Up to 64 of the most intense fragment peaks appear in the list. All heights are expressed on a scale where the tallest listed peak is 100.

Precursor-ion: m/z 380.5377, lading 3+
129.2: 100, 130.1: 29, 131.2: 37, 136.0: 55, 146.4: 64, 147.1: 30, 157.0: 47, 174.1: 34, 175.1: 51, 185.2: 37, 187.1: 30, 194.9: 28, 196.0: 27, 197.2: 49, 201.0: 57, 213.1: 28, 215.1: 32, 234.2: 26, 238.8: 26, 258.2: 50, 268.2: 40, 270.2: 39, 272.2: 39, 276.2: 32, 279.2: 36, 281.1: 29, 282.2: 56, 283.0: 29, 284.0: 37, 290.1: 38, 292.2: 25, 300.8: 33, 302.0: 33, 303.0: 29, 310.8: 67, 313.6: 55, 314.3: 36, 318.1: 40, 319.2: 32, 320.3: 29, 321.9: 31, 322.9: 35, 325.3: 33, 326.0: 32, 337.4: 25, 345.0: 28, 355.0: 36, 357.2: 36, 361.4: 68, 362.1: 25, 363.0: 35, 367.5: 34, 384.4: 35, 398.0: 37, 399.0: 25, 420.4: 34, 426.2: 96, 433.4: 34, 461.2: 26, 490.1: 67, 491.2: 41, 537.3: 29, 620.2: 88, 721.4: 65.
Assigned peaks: 175.1 -> y1, 272.2 -> y2, 490.1 -> y4, 721.4 -> b7, 361.4 -> b7++
Candidate sequences:
1) LQLTGHAM[Oxidation]PR [probable]
PTMs: oxidation on M8; Chemical formula: C48H82N16O14S; Calculated mass: 1138.5917 Da; Error: -0.4 ppm; Cleavages seen: 4 of 9

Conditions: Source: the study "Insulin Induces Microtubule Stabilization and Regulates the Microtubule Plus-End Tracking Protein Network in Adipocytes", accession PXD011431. The study covers Rattus norvegicus and Mus musculus. Fragment tolerance: 0.5 m/z.